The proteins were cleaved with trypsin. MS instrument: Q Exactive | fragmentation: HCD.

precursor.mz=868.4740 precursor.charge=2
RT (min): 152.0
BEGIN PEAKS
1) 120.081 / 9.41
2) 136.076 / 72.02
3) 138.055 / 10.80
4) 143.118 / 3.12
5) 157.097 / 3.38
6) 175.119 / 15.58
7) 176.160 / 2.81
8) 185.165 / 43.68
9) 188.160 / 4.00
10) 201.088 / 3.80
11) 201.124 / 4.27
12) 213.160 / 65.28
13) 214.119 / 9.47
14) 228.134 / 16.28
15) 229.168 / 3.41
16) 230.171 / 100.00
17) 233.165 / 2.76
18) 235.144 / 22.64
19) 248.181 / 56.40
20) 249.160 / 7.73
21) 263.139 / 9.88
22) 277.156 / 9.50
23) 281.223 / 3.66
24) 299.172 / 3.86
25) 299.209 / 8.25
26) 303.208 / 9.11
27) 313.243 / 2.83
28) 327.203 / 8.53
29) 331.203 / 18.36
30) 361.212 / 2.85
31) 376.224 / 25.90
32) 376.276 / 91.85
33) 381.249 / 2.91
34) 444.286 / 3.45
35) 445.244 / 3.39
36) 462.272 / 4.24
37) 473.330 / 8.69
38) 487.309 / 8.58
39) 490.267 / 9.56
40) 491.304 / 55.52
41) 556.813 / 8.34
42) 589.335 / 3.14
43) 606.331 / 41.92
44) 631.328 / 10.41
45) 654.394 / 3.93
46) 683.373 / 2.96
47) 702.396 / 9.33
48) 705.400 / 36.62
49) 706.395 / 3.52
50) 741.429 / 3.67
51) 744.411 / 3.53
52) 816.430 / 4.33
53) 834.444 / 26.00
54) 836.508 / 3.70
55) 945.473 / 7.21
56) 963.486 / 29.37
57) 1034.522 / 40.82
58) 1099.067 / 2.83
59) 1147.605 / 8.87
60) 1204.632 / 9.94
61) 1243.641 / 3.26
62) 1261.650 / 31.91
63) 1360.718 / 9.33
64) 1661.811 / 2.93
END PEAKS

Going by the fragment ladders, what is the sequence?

The precursor ion at m/z 868.4740 carries charge 2+, so its neutral mass is 1734.933 Da.

We read the y series from the C-terminus, starting from water plus a proton (19.018):
y1 376.276: +357.258 = K(+229.16)
y2 491.304: +115.028 = D
y3 606.331: +115.027 = D
y4 705.400: +99.069 = V
y5 834.444: +129.044 = E
y6 963.486: +129.042 = E
y7 1034.522: +71.036 = A
y8 1147.605: +113.083 = L/I
y9 1204.632: +57.027 = G
y10 1261.650: +57.018 = G
y11 1360.718: +99.068 = V
What remains between the final y ion and the whole peptide (MH+)? 375.22 = residues left unassigned

b series | from N-terminus | start H+ (1.007):
b2 213.160: +212.153 = a gap (could be L/I + V, in either order)
b3 376.224: +163.064 = Y
b 589.335: +213.111 = a gap (could be G + R, or N + V, in either order)

Sequence with mass gaps: (212.153 Da)YVGGLAEEVDDK[TMT6plex]. Leu and Ile weigh the same, so both are written L.

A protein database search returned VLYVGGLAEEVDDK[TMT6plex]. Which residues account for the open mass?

212.153 Da is VL, whose residues add up to 212.152.
Total: 1734.924 Da calculated, 1734.933 Da from the precursor.

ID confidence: 90%
Peak identities:
mz,ion
136.08,imm(Y)
157.10,int(VG)
185.17,a2
201.09,int(AE)
213.16,b2
214.12,int(VGG)
228.13,int(GGL)
230.17,intact tag
235.14,int(YV-CO)
249.16,int(LY-CO)
263.14,int(YV)
277.16,int(LY)
299.17,int(GGLA)
327.20,int(VGGL)
376.22,b3
376.28,y1
491.30,y2
589.34,b6
606.33,y3
631.33,y10^2
705.40,y4
816.43,y5-H2O
834.44,y5
945.47,y6-H2O
963.49,y6
1034.52,y7
1147.61,y8
1204.63,y9
1243.64,y10-H2O
1261.65,y10
1360.72,y11